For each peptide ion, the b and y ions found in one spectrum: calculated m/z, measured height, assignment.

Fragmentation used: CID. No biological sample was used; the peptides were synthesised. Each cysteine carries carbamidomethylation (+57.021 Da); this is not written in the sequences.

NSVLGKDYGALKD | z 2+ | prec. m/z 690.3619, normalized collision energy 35
- [202.082:3] "b2"
- [262.140:19] "y2"
- [300.179:1] "b6^2"
- [301.151:42] "b3"
- [375.224:10] "y3"
- [391.190:1] "y7^2"
- [414.235:10] "b4"
- [446.261:4] "y4"
- [455.237:1] "y8^2"
- [467.735:1] "b9^2"
- [471.256:2] "b5"
- [483.748:2] "y9^2"
- [503.254:12] "b10^2"
- [503.282:12] "y5"
- [540.290:16] "y10^2"
- [559.796:1] "b11^2"
- [589.824:23] "y11^2"
- [599.351:5] "b6"
- [623.843:7] "b12^2"
- [633.340:25] "y12^2"
- [666.346:79] "y6"
- [714.378:54] "b7"
- [781.373:22] "y7"
- [877.441:9] "b8"
- [909.468:15] "y8"
- [934.463:5] "b9"
- [966.489:100] "y9"
- [1005.500:32] "b10"
- [1079.573:74] "y10"
- [1118.584:81] "b11"
- [1178.642:8] "y11"
- [1246.679:1] "b12"
- [1265.674:1] "y12"

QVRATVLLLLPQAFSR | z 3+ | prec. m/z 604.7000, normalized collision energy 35
- [175.119:1] "y1"
- [205.113:1] "y3^2"
- [228.134:1] "b2"
- [228.140:1] "b4^2"
- [262.151:3] "y2"
- [328.198:1] "b6^2"
- [353.188:17] "y6^2"
- [384.235:3] "b3"
- [384.740:3] "b7^2"
- [409.219:7] "y3"
- [409.730:7] "y7^2"
- [441.282:19] "b8^2"
- [455.272:2] "b4"
- [466.272:3] "y8^2"
- [480.257:5] "y4"
- [497.824:91] "b9^2"
- [522.814:6] "y9^2"
- [554.366:69] "b10^2"
- [556.320:4] "b5"
- [579.356:5] "y10^2"
- [608.315:1] "y5"
- [628.890:1] "y11^2"
- [655.389:3] "b6"
- [702.440:8] "b13^2"
- [705.368:100] "y6"
- [714.932:4] "y13^2"
- [768.473:10] "b7"
- [775.974:8] "b14^2"
- [792.983:6] "y14^2"
- [818.452:13] "y7"
- [819.490:9] "b15^2"
- [842.517:5] "y15^2"
- [881.557:6] "b8"
- [931.536:5] "y8"
- [994.641:6] "b9"
- [1044.620:1] "y9"
- [1107.725:6] "b10"

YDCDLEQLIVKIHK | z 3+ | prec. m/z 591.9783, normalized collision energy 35
- [199.132:1] "y3^2"
- [263.179:1] "y4^2"
- [279.098:13] "b2"
- [284.172:1] "y2"
- [312.713:1] "y5^2"
- [369.255:1] "y6^2"
- [397.256:2] "y3"
- [425.797:1] "y7^2"
- [439.128:6] "b3"
- [489.827:2] "y8^2"
- [525.351:3] "y4"
- [554.155:9] "b4"
- [554.348:9] "y9^2"
- [610.890:6] "y10^2"
- [624.419:5] "y5"
- [667.239:3] "b5"
- [668.403:23] "y11^2"
- [737.503:4] "y6"
- [745.882:1] "b12^2"
- [748.419:100] "y12^2"
- [796.282:2] "b6"
- [805.932:45] "y13^2"
- [814.411:8] "b13^2"
- [850.587:1] "y7"
- [924.340:3] "b7"
- [978.646:1] "y8"
- [1037.424:3] "b8"
- [1107.688:1] "y9"
- [1150.509:1] "b9"
- [1220.772:1] "y10"
- [1249.577:1] "b10"
- [1377.672:1] "b11"
- [1490.756:1] "b12"

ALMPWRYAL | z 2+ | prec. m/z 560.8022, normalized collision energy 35
- [185.128:7] "b2"
- [203.139:1] "y2"
- [316.169:17] "b3"
- [366.202:3] "y3"
- [378.205:1] "b6^2"
- [403.221:49] "y6^2"
- [413.222:1] "b4"
- [459.736:1] "b7^2"
- [468.742:65] "y7^2"
- [495.255:72] "b8^2"
- [522.303:2] "y4"
- [525.284:1] "y8^2"
- [599.301:1] "b5"
- [708.383:2] "y5"
- [755.402:3] "b6"
- [805.436:100] "y6"
- [918.465:3] "b7"
- [936.476:13] "y7"
- [989.503:11] "b8"

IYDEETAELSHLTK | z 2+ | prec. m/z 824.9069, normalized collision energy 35
- [248.160:3] "y2"
- [277.155:7] "b2"
- [361.245:13] "y3"
- [392.182:11] "b3"
- [414.235:1] "y7^2"
- [498.303:27] "y4"
- [500.277:1] "y9^2"
- [521.224:7] "b4"
- [564.798:5] "y10^2"
- [585.336:61] "y5"
- [629.320:17] "y11^2"
- [650.267:10] "b5"
- [686.833:80] "y12^2"
- [698.420:59] "y6"
- [701.330:1] "b12^2"
- [751.314:12] "b6"
- [768.365:49] "y13^2"
- [827.462:4] "y7"
- [898.499:65] "y8"
- [951.394:21] "b8"
- [999.547:100] "y9"
- [1064.478:18] "b9"
- [1128.589:49] "y10"
- [1151.510:5] "b10"
- [1257.632:21] "y11"
- [1288.569:10] "b11"
- [1372.659:58] "y12"
- [1401.653:28] "b12"
- [1502.701:23] "b13"
- [1535.722:3] "y13"

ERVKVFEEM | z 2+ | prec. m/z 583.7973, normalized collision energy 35
- [257.161:1] "b4^2"
- [279.101:14] "y2"
- [286.151:14] "b2"
- [306.695:2] "b5^2"
- [380.229:8] "b6^2"
- [385.219:11] "b3"
- [408.144:7] "y3"
- [441.225:6] "y7^2"
- [444.751:14] "b7^2"
- [509.272:64] "b8^2"
- [513.314:33] "b4"
- [519.276:100] "y8^2"
- [555.212:78] "y4"
- [612.383:42] "b5"
- [654.280:5] "y5"
- [759.451:43] "b6"
- [782.375:6] "y6"
- [881.444:10] "y7"
- [888.494:57] "b7"
- [1017.536:13] "b8"
- [1037.545:22] "y8"